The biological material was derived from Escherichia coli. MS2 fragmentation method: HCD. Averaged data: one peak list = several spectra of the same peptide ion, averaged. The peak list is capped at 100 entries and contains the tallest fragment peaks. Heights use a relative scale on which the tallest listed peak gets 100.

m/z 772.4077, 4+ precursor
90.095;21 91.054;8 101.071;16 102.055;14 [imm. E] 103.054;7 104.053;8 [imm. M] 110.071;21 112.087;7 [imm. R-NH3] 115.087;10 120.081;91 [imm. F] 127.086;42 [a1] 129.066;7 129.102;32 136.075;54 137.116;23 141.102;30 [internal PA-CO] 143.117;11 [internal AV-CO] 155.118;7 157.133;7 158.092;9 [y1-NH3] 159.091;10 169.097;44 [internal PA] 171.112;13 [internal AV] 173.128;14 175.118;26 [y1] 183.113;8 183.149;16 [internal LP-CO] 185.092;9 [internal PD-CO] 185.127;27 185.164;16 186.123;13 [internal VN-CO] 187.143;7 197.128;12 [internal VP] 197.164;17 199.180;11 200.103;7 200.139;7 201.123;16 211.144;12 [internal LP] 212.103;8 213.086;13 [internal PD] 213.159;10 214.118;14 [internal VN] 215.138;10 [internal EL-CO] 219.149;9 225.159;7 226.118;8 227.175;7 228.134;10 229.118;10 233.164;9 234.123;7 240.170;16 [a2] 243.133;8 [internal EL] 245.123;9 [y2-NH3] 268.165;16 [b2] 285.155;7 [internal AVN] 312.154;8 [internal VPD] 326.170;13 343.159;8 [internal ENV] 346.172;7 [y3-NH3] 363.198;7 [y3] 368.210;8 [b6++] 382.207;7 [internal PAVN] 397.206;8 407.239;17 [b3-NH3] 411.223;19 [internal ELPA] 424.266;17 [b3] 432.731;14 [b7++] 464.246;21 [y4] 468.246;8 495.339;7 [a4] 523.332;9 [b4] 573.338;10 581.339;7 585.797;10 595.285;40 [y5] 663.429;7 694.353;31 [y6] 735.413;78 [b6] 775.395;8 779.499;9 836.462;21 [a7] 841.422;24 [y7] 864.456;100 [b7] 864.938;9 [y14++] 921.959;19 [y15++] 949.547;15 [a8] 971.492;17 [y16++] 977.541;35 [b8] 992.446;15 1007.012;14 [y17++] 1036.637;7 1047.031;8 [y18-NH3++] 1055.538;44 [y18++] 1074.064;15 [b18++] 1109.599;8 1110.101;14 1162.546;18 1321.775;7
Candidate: (+57.02)-PIRVPDELPAVNFLREENVFVMTTSR
Assignment confidence: very strong
Theoretical neutral mass: 3085.6019 Da; Explained intensity: 65%; Bonds covered: 17 of 25; Source protein: Homoserine O-succinyltransferase (metAS, P07623); Organism: Escherichia coli